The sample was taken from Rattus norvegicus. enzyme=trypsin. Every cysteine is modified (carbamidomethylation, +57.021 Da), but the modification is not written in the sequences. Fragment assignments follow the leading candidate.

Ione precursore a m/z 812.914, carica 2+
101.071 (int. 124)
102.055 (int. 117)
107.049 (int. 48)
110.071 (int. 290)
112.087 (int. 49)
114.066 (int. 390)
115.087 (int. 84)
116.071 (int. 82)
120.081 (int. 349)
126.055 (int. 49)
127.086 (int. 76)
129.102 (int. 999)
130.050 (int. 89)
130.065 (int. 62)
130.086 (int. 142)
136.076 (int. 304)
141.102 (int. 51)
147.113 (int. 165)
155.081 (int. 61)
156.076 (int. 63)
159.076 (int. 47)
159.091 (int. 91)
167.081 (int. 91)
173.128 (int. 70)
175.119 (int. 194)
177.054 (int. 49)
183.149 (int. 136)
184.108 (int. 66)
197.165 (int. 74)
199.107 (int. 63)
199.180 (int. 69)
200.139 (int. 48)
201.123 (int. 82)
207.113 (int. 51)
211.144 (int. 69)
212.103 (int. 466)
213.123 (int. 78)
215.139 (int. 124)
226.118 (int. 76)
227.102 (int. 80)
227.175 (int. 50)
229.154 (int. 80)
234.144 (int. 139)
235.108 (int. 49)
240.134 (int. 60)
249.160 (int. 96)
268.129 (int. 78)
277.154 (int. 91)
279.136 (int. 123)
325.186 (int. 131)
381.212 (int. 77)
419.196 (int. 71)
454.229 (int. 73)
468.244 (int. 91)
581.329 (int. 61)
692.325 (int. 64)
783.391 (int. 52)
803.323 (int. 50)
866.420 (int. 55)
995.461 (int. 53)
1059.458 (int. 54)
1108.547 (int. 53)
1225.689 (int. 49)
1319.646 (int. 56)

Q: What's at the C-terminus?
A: Lysine, written K.

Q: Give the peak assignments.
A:
  147.113 y1
  234.144 y2
  381.212 y3
  468.244 y4
  581.329 y5
  783.391 y7
  1059.458 y9
  692.325 y12^2
  129.102 y1-H2O
  130.086 y1-NH3
  866.420 y8-CH4SO
  995.461 y9-CH4SO
  1108.547 y10-CH4SO
  1319.646 y12-CH4SO
  102.055 imm(E)
  120.081 imm(F)

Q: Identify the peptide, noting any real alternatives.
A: KIPNIEM(+15.99)SDLSFSK
Reliability: almost certain

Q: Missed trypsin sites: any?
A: The enzyme failed to cut after K1, giving a count of 1.

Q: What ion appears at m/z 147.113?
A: m/z 147.113: y1, the last residue (K), charge 1+.

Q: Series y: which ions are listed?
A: y1, y2, y3, y4, y5, y7, y9 and y12.

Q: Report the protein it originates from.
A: Beta-2-microglobulin (B2m, P07151), residues 65 to 78.